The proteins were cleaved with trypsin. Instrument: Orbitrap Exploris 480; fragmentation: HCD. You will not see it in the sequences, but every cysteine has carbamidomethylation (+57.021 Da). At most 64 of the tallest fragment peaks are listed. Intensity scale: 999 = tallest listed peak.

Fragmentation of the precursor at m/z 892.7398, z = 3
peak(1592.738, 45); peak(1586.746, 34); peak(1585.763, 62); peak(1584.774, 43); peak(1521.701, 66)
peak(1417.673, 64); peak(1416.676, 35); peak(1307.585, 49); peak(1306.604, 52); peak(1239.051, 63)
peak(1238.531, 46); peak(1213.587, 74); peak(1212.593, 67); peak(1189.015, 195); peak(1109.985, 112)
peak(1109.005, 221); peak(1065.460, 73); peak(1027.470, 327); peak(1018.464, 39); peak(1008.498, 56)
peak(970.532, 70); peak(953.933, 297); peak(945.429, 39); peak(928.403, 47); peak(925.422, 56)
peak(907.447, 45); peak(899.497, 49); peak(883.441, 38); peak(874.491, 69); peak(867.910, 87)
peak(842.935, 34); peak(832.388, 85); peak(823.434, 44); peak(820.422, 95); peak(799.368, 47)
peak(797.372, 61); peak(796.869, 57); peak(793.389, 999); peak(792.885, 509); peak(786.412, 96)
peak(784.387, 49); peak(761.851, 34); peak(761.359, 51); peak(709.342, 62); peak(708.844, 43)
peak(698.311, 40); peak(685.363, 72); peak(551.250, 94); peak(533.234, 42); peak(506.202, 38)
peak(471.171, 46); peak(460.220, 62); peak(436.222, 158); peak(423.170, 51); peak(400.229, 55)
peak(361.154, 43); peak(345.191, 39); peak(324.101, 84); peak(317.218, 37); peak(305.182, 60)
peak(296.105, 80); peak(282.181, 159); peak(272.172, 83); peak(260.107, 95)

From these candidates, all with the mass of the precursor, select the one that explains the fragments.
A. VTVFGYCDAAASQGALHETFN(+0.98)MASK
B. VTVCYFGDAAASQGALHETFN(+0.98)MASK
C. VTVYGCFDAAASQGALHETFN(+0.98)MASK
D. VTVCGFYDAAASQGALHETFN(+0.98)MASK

The answer is B. Number of matched b and y ions: 18 for A, 22 for B, 18 for C and 20 for D.

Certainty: 99%
Assignments: [(305.182, "y3"), (436.222, "y4"), (551.250, "y5"), (698.311, "y6"), (799.368, "y7"), (928.403, "y8"), (1065.460, "y9"), (533.234, "y9^2"), (1306.604, "y12"), (1521.701, "y14"), (761.359, "y14^2"), (1592.738, "y15"), (796.869, "y15^2"), (832.388, "y16^2"), (867.910, "y17^2"), (925.422, "y18^2"), (953.933, "y19^2"), (1027.470, "y20^2"), (1109.005, "y21^2"), (1189.015, "y22^2"), (1238.531, "y23^2"), (460.220, "b4"), (1416.676, "y13-H2O"), (708.844, "y13-H2O^2"), (945.429, "y19-NH3^2"), (1018.464, "y20-H2O^2"), (282.181, "b3-H2O"), (260.107, "internal VC"), (296.105, "internal CY-CO"), (324.101, "internal CY"), (361.154, "internal TVC"), (423.170, "internal VCY"), (471.171, "internal CYF"), (709.342, "y13-H2O^2 iso1"), (797.372, "y15^2 iso1")]